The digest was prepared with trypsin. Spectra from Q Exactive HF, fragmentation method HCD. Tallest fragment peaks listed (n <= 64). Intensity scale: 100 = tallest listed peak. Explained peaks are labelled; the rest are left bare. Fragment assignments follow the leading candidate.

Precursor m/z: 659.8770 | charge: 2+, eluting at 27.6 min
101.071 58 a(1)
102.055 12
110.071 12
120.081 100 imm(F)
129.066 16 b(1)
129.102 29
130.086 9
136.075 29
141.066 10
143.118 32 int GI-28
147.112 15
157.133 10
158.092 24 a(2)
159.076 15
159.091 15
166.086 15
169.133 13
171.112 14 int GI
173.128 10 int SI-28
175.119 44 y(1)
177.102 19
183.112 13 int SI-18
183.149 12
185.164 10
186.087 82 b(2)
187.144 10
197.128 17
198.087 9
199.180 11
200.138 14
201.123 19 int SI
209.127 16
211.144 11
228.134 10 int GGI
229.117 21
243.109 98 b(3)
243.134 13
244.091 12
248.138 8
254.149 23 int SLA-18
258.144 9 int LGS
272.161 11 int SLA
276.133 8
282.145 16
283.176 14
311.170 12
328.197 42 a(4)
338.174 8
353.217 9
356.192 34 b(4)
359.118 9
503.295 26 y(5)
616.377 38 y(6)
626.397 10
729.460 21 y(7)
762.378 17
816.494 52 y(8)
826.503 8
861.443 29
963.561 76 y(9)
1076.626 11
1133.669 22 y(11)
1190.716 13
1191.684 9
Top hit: (cam)-AGGIFSILGSLAR (85%) / something unlisted (15%)
Elemental formula: C59H99N17O17
Theoretical neutral mass: 1317.7405 Da
Observed mass: 1317.739 Da
Residues the ladder does not order: G9-A12